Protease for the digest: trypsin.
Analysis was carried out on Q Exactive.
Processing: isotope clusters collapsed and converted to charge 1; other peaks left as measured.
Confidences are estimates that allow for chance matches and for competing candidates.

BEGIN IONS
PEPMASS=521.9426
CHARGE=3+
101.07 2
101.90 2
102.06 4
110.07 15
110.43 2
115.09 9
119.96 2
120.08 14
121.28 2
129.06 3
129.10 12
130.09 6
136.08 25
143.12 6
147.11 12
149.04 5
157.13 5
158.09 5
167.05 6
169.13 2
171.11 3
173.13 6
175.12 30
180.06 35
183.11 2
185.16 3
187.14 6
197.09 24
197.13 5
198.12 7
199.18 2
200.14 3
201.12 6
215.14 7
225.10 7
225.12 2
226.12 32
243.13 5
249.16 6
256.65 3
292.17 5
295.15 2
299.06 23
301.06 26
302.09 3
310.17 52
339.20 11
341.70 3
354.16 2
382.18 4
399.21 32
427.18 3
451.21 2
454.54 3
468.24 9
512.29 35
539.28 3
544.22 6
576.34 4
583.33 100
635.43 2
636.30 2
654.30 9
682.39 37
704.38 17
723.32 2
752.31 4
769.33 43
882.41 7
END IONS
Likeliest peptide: PQLEADDLVALSHR - 0.99
Chemical formula: C67H110N20O23 | Calculated mass: 1562.8053 Da | Error: +0.4 ppm | Share of listed intensity explained: 58% | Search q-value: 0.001
Peak identities: 175.12 (y1), 399.21 (y3), 512.29 (y4), 256.65 (y4 2+), 583.33 (y5), 292.17 (y5 2+), 682.39 (y6), 341.70 (y6 2+), 226.12 (b2), 339.20 (b3), 468.24 (b4), 539.28 (b5), 654.30 (b6), 769.33 (b7), 882.41 (b8), 158.09 (y1-NH3), 295.15 (y2-NH3), 382.18 (y3-NH3), 451.21 (b4-NH3), 636.30 (b6-H2O), 752.31 (b7-NH3), 198.12 (a2), 143.12 (VA-CO internal), 171.11 (VA internal), 173.13 (LS-CO internal), 183.11 (LS-H2O internal), 201.12 (LS internal), 215.14 (LE-CO internal), 225.10 (SH internal), 225.12 (LE-H2O internal), 243.13 (LE internal), 302.09 (ADD internal), 101.07 (Imm-Q), 102.06 (Imm-E), 110.07 (Imm-H)